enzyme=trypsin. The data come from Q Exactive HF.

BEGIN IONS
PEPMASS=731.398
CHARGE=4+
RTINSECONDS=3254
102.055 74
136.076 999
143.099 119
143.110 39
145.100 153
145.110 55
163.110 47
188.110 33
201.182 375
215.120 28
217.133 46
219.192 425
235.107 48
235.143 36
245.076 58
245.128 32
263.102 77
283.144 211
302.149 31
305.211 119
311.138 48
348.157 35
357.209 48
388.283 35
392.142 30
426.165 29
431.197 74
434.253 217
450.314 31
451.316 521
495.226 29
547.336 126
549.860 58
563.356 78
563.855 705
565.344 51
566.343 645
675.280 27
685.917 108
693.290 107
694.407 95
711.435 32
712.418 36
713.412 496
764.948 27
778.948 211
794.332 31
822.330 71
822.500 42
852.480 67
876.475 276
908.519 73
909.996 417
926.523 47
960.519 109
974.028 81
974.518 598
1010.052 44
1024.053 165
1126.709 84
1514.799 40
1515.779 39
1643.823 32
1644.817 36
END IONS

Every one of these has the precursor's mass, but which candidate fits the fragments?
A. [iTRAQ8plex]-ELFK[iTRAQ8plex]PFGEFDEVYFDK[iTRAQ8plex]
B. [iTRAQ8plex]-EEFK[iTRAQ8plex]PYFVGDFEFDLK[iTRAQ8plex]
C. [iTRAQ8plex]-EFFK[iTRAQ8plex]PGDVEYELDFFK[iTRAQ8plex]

[iTRAQ8plex]-ELFK[iTRAQ8plex]PFGEFDEVYFDK[iTRAQ8plex], option A.

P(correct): 99%
Identified fragments: 451.316: y1, 566.343: y2, 713.412: y3, 357.209: y3(2+), 876.475: y4, 434.253: b1, 547.336: b2, 694.407: b3, 1126.709: b4, 563.855: b4(2+), 685.917: b6(2+), 778.948: b8(2+), 852.480: b9(2+), 909.996: b10(2+), 974.518: b11(2+), 1024.053: b12(2+), 217.133: internal-PF-28, 235.107: internal-FD-28, 245.076: internal-DE, 245.128: internal-PF, 263.102: internal-FD, 283.144: internal-YF-28, 302.149: internal-PFG, 311.138: internal-YF, 392.142: internal-EFD, 426.165: internal-YFD, 693.290: internal-PFGEFD, 102.055: imm E, 136.076: imm Y, 305.211: intact tag